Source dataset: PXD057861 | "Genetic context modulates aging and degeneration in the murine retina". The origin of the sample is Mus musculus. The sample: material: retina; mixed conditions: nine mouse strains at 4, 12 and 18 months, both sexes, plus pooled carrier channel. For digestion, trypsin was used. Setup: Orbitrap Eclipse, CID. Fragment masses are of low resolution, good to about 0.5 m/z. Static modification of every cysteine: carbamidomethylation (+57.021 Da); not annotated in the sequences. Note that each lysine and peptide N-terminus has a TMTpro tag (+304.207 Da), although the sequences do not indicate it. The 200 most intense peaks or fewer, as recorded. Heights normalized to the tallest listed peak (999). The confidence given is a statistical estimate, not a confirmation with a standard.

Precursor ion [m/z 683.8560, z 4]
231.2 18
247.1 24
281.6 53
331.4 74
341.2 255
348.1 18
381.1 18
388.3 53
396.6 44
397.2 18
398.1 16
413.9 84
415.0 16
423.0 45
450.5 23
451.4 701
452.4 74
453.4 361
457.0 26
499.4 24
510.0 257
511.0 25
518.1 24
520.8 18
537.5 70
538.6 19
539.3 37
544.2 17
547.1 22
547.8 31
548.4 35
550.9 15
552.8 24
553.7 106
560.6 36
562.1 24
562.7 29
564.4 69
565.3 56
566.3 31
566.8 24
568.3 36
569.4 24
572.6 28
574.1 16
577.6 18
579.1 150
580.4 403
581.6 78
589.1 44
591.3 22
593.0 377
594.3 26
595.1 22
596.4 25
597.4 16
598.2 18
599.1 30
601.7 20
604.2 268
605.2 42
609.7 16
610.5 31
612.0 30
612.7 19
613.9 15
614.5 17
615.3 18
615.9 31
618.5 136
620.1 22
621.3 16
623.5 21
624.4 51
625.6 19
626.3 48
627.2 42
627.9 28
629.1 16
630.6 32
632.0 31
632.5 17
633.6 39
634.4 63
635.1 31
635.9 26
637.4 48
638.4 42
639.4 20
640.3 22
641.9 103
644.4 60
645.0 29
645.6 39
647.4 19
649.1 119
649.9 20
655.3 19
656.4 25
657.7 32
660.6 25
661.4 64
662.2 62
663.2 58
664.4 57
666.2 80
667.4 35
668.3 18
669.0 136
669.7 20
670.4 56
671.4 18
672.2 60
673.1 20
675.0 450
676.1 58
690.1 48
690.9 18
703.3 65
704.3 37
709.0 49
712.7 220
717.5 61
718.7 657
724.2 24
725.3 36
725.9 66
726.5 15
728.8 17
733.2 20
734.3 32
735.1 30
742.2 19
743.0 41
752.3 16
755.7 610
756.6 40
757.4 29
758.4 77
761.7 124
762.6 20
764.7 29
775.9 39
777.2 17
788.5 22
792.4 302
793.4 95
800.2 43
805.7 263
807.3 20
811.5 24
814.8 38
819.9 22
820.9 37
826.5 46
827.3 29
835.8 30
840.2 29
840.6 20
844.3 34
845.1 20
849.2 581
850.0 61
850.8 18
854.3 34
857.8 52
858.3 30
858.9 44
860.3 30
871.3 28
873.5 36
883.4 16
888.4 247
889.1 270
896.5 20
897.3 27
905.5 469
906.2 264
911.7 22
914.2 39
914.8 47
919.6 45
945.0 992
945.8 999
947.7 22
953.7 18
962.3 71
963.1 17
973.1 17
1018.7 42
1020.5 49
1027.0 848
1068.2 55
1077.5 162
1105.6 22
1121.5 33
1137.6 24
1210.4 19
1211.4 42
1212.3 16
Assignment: SGDPMILSCLMEHLYTEK, 0.99
Modifications: only the fixed ones | Formula: C107[13C]14H196N24[15N]4O36S3 | Monoisotopic mass: 2731.3880 Da | Error: +2.5 ppm | Cleavages seen: 12 of 17 | From protein: Golgi apparatus protein 1 (Glg1, Q61543) | Location: 516-533 | Protein's organism: Mus musculus
Matched peaks:
m/z 945.0: b_14 2+
m/z 1027.0: b_15 2+
m/z 451.4: y_1
m/z 755.7: b_11 2+
m/z 905.5: b_6
m/z 580.4: y_2
m/z 453.4: b_6 2+
m/z 792.4: b_5
m/z 805.7: y_10-H2O 2+
m/z 510.0: b_7 2+
m/z 341.2: y_3 2+
m/z 888.4: b_13 2+
m/z 641.9: y_13-H2O 3+
m/z 793.4: b_5 isotope
m/z 581.6: y_2 isotope
m/z 452.4: y_1 isotope
m/z 564.4: b_3
m/z 661.4: b_4
m/z 1018.7: b_7
m/z 1105.6: b_8